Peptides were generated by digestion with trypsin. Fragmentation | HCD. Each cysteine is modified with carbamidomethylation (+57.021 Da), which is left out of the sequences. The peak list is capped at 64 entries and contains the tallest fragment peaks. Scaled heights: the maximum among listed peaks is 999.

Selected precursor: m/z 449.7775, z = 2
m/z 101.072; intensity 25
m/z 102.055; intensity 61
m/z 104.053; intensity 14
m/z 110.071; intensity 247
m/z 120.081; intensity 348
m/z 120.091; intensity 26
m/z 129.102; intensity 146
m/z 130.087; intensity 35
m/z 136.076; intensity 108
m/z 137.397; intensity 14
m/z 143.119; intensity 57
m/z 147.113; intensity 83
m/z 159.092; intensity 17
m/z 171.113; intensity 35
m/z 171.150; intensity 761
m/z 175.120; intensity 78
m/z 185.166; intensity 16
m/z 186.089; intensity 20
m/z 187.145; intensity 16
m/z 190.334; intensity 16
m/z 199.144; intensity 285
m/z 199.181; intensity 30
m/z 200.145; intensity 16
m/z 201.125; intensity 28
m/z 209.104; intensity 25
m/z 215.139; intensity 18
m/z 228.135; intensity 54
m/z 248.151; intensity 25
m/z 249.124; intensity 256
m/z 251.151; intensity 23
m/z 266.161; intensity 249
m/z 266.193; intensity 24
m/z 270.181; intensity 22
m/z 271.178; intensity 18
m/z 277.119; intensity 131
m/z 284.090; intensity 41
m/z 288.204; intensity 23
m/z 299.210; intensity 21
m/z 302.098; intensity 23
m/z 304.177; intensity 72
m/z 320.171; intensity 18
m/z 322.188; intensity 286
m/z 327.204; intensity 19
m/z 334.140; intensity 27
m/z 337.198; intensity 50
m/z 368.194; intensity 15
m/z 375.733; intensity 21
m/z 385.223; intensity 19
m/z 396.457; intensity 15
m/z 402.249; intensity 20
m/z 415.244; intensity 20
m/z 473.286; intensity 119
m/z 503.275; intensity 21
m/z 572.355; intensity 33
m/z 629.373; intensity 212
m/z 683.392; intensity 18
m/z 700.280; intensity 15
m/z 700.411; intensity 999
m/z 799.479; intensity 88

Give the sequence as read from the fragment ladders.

With a charge of 2+, the precursor at m/z 449.7775 amounts to 897.540 Da as a neutral molecule.

Start at 19.018 (water plus a proton) and follow the y series from the C-terminus:
y1 175.120: +156.102 = R
y2 288.204: +113.084 = L/I
y 629.373: +341.169 = an unresolved gap
y 700.411: +71.038 = A
y 799.479: +99.068 = V
Difference between MH+ and the last y ion: 99.07 = V

For the b series, read from the N-terminus and start from a proton (1.007):
b2 199.144: +198.137 = a gap consistent with V + V
b3 270.181: +71.037 = A

These steps get as far as VVA[341.169 Da]LR, leaving the gaps open. Mass does not tell L from I, so L stands for either.

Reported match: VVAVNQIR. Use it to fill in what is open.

The gap of 341.169 is VNQ, calculated 341.170.
Peptide mass: 897.540 Da (calculated).

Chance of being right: 0.95
Marked peaks:
101.072,immonium Q
143.119,int. VA-CO
171.113,int. VA
171.150,a2
175.120,y1
199.144,b2
270.181,b3
271.178,y2-NH3
288.204,y2
629.373,y5
700.411,y6
799.479,y7